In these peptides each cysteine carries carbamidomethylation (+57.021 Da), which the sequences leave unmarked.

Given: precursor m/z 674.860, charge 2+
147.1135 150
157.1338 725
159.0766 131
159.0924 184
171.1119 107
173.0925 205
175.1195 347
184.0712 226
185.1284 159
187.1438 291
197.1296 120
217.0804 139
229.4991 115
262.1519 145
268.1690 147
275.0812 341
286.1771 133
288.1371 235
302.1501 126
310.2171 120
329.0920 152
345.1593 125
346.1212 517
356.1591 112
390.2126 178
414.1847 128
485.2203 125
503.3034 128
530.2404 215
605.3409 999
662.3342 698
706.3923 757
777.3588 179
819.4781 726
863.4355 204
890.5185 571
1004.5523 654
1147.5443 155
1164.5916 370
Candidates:
* AICNALTPFVSR (prob. 0.99)
Modified residues: only the fixed ones
Explained intensity: 64%
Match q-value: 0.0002
Order taken from the database: A1-I2, P8-V10
Peak annotations: [(605.3409, "y5"), (706.3923, "y6"), (819.4781, "y7"), (157.1338, "a2"), (1004.5523, "y9"), (890.5185, "y8"), (346.1212, "internal-CNA"), (1164.5916, "y10"), (175.1195, "y1"), (275.0812, "internal-CN"), (530.2404, "b5"), (185.1284, "b2"), (1147.5443, "y10-NH3"), (268.1690, "internal-ALT-H2O"), (262.1519, "y2"), (286.1771, "internal-ALT"), (345.1593, "b3")]

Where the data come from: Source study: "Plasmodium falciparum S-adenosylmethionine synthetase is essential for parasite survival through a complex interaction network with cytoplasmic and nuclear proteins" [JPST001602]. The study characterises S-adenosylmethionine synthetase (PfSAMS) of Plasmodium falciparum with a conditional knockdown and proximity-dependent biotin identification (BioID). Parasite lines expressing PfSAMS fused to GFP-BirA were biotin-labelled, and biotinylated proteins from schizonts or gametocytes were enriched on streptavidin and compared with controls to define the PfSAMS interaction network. Recorded for this sample: organism: Plasmodium falciparum; strain: NF54; extract: streptavidin pull-down of biotinylated proteins; method: nanoLC-MS/MS Orbitrap Exploris 480 DDA positive mode. Proteins were cut into peptides with trypsin. Fragmentation: HCD.